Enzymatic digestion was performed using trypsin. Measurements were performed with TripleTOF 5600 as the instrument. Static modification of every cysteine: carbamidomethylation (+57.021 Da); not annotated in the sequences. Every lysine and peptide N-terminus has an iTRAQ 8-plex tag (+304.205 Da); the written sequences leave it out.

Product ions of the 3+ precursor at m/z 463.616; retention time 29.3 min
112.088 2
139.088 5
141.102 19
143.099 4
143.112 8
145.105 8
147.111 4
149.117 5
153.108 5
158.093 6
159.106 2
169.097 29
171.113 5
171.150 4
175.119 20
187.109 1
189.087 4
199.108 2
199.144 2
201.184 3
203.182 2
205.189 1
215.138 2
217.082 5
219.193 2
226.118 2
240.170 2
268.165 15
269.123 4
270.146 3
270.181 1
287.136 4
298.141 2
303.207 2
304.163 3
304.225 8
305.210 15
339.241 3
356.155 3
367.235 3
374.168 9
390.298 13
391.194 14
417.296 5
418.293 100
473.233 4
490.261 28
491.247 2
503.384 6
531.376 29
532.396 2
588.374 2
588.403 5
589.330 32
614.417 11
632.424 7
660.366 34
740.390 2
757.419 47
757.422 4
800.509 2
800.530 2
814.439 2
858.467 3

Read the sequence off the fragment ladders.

Precursor record: m/z 463.616 | charge 3+ | neutral mass 1387.826 Da.

The y ladder begins at 19.018 (water plus a proton) and is read from the C-terminus:
y1 175.119: +156.101 = R
y2 304.163: +129.044 = E
y3 391.194: +87.031 = S
y4 490.261: +99.067 = V
y5 589.330: +99.069 = V
y6 660.366: +71.036 = A
y7 757.419: +97.053 = P
y8 858.467: +101.048 = T
Interval from the last y ion to the full peptide (MH+): 530.37 = possibly L/I + L/I, after taking off the terminal +304.21

b series, N-terminal residue first, counted from a proton (1.007):
b1 418.293: +417.286 = L/I with the terminal +304.21
b2 531.376: +113.083 = L/I
b3 632.424: +101.048 = T
b5 800.509: +168.085 = a gap, perhaps A + P

Spectrum assigned to LITPAVVSER (calc. 1387.834 Da). The masses do not tell L from I, so that choice is not read from the ladders.

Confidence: very strong, 99%
Assigned peaks:
175.119	y(1)
304.163	y(2)
391.194	y(3)
490.261	y(4)
589.330	y(5)
660.366	y(6)
757.419	y(7)
858.467	y(8)
418.293	b(1)
531.376	b(2)
632.424	b(3)
800.509	b(5)
158.093	y(1)-NH3
287.136	y(2)-NH3
374.168	y(3)-NH3
473.233	y(4)-NH3
740.390	y(7)-NH3
614.417	b(3)-H2O
390.298	a(1)
503.384	a(2)
141.102	PA-CO internal
169.097	PA internal
171.113	AV internal
171.150	VV-CO internal
187.109	VS internal
189.087	SE-CO internal
199.108	TP internal
199.144	VV internal
215.138	IT internal
217.082	SE internal
268.165	PAV internal
270.146	TPA internal
270.181	AVV internal
367.235	PAVV internal
112.088	imm R-NH3
305.210	intact tag